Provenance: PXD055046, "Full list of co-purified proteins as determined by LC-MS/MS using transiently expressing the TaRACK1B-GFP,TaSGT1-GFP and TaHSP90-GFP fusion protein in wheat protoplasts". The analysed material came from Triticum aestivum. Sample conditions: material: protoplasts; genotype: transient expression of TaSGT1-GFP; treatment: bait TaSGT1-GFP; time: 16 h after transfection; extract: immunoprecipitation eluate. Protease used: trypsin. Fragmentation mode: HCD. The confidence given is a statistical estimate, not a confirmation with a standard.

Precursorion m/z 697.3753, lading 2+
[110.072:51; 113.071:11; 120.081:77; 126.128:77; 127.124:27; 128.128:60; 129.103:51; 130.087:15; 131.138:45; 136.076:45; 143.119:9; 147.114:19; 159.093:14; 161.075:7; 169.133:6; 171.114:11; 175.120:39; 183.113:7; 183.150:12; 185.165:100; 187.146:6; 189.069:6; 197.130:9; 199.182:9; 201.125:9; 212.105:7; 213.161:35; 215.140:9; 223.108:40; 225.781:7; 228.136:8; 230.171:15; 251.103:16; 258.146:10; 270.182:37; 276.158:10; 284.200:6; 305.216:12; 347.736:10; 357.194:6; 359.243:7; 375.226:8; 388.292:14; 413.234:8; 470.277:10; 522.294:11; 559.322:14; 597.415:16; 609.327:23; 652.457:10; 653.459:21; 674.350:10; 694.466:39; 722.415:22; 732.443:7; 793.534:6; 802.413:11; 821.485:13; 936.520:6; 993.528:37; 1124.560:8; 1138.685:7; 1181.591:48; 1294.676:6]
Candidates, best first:
1. VLGMGDVLSFVEK [confident, 99%]
Modified residues: none
Calculated mass: 1392.7323 Da
Precursor error: +2.7 ppm
Backbone bonds with an ion: 11 of 12
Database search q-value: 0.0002
Measured neutral mass: 1392.736 Da
Assigned peaks:
[110.072:51 none; 113.071:11 none; 120.081:77 imm. F; 126.128:77 none; 127.124:27 none; 128.128:60 none; 129.103:51 y_1-H2O; 130.087:15 y_1-NH3; 131.138:45 none; 136.076:45 none; 143.119:9 none; 147.114:19 y_1; 159.093:14 none; 161.075:7 none; 169.133:6 none; 171.114:11 none; 175.120:39 none; 183.113:7 none; 183.150:12 none; 185.165:100 a_2; 187.146:6 none; 189.069:6 none; 197.130:9 none; 199.182:9 none; 201.125:9 none; 212.105:7 none; 213.161:35 b_2; 215.140:9 none; 223.108:40 none; 225.781:7 none; 228.136:8 none; 230.171:15 none; 251.103:16 none; 258.146:10 y_2-H2O; 270.182:37 b_3; 276.158:10 y_2; 284.200:6 none; 305.216:12 none; 347.736:10 none; 357.194:6 none; 359.243:7 none; 375.226:8 y_3; 388.292:14 none; 413.234:8 none; 470.277:10 none; 522.294:11 y_4; 559.322:14 none; 597.415:16 none; 609.327:23 y_5; 652.457:10 none; 653.459:21 none; 674.350:10 none; 694.466:39 none; 722.415:22 y_6; 732.443:7 none; 793.534:6 none; 802.413:11 none; 821.485:13 y_7; 936.520:6 none; 993.528:37 y_9; 1124.560:8 y_10; 1138.685:7 none; 1181.591:48 y_11; 1294.676:6 y_12]